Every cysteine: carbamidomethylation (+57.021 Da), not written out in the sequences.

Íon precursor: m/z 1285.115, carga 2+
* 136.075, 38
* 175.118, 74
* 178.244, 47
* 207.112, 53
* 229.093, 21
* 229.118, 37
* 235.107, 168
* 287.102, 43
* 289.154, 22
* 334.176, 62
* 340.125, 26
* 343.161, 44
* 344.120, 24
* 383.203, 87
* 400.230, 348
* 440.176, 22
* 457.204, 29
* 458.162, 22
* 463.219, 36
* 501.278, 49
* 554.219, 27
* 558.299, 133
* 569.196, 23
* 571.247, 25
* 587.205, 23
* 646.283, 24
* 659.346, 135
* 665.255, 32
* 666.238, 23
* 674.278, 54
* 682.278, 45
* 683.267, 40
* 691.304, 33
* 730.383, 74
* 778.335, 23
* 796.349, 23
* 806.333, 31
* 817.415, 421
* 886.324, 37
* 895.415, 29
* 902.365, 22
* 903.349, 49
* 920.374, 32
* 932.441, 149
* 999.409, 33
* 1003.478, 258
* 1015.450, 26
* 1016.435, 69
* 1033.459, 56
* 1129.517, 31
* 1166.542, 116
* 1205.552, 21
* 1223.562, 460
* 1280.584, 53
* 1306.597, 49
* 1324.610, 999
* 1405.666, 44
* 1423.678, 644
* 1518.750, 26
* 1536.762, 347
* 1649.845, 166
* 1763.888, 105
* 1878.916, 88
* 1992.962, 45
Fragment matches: 175.118 y1; 400.230 y3; 501.278 y4; 558.299 y5; 659.346 y6; 730.383 y7; 817.415 y8; 932.441 y9; 1003.478 y10; 1166.542 y11; 1223.562 y12; 1324.610 y13; 1423.678 y14; 1536.762 y15; 1649.845 y16; 1763.888 y17; 1878.916 y18; 1992.962 y19; 235.107 b2; 334.176 b3; 463.219 b4; 691.304 b6; 806.333 b7; 920.374 b8; 1033.459 b9; 383.203 y3-NH3; 1205.552 y12-H2O; 1306.597 y13-H2O; 1405.666 y14-H2O; 1518.750 y15-H2O; 674.278 b6-NH3; 902.365 b8-H2O; 903.349 b8-NH3; 1015.450 b9-H2O; 1016.435 b9-NH3; 1129.517 b10-NH3; 207.112 a2; 778.335 a7; 229.093 NN internal; 229.118 VE internal; 343.161 VEN internal; 344.120 NNN(deam) internal; 457.204 VENN internal; 458.162 NNN(deam)N internal; 136.075 immonium Y
Leading candidate: YAVENNN(deam)NLLVTGYADSATGTPQR
Confidence in the match: confident
Formula: C109H169N31O41
Monoisotopic mass: 2568.2092 Da
Explained intensity: 91%
Backbone bonds with an ion: 21 of 23
Species: Prevotella intermedia

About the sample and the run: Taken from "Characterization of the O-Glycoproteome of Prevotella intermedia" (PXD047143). The sample originates from Prevotella intermedia ATCC 25611 = DSM 20706. The sample: strain: ATCC 25611. Enzyme: trypsin. Note that the instrument was Orbitrap Fusion Lumos.